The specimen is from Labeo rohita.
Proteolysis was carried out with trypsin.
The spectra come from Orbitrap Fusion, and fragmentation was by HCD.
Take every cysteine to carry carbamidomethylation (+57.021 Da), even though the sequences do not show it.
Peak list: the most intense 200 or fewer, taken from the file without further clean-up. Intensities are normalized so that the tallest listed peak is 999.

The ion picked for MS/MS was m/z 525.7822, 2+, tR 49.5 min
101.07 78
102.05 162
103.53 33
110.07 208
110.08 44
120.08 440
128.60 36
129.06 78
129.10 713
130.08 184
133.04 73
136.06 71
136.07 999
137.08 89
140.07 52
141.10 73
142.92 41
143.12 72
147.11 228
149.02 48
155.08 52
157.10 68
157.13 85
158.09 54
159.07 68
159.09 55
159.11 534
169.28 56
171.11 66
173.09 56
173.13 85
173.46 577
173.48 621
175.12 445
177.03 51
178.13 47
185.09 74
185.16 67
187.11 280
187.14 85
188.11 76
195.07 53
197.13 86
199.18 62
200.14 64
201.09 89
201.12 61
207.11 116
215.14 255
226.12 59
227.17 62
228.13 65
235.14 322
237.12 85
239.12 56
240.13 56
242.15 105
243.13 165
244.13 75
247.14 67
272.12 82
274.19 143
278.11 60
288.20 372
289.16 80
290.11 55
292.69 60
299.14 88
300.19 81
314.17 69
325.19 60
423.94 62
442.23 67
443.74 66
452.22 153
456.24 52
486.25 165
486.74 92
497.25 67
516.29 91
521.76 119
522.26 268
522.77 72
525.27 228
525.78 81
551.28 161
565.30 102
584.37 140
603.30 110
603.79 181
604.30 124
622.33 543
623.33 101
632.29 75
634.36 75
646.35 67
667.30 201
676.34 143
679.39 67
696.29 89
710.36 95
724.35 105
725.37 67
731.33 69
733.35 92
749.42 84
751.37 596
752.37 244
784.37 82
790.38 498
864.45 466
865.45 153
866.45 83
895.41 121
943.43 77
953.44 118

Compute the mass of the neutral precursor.
1049.550 Da [(m/z − 1.00728) × 2].

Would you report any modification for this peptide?
No reportable modification.

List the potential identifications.
SVIEAVYNR
ID confidence: almost certain, 99%

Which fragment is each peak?
  102.05 imm. E
  136.07 imm. Y
  137.08 imm. Y iso1
  158.09 y1-NH3
  159.11 a2
  175.12 y1
  187.11 b2
  188.11 b2 iso1
  289.16 y2
  300.19 b3
  314.17 int. IEA
  452.22 y3
  525.78 p^2+
  551.28 y4
  622.33 y5
  623.33 y5 iso1
  733.35 y6-H2O
  751.37 y6
  752.37 y6 iso1
  864.45 y7
  865.45 y7 iso1
  866.45 y7 iso2

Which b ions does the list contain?
b2 and b3.

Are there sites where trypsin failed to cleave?
None.